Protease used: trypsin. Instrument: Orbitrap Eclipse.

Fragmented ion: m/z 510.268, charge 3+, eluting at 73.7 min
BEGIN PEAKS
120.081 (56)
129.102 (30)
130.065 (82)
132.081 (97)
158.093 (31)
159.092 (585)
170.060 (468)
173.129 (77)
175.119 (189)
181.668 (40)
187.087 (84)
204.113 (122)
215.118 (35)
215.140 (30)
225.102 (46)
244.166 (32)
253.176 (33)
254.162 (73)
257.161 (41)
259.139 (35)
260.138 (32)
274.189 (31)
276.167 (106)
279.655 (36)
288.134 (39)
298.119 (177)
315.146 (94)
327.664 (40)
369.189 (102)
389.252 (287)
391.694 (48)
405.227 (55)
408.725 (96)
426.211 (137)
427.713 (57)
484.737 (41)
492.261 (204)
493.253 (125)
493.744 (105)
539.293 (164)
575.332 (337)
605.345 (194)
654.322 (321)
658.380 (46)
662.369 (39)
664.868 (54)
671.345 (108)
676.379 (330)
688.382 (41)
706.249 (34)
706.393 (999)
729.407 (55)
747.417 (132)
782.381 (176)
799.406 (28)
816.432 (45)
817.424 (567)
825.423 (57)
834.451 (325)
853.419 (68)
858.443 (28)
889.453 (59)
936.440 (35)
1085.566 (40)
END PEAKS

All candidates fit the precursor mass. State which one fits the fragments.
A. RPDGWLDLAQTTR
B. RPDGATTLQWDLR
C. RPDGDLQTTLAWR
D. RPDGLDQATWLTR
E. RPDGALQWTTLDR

Choice D, RPDGLDQATWLTR. Matched ions (b and y): 5 for A, 4 for B, 9 for C, 15 for D and 4 for E.

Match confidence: very high
Fragment ions: y1-NH3 = 158.093, imm(W) = 159.092, y1 = 175.119, LT internal = 215.140, b2 = 254.162, y2-NH3 = 259.139, TW-CO internal = 260.138, y2 = 276.167, y4-NH3 2+ = 279.655, TW internal = 288.134, b6 2+ = 327.664, b3 = 369.189, y3 = 389.252, b7 2+ = 391.694, b4 = 426.211, b5 = 539.293, y4 = 575.332, b6 = 654.322, y5 = 676.379, y6-H2O = 729.407, y6 = 747.417, b7 = 782.381, a8 = 825.423, b8 = 853.419, y7-NH3 = 858.443, y9-H2O = 1085.566
Further peaks fit a co-eluting peptide: WQTLSMVR, 2+, precursor 510.77. Ions: y2 = 274.189, b2 = 315.146, y3 = 405.227, y4 = 492.261, y5 = 605.345, y6 = 706.393, y7 = 834.451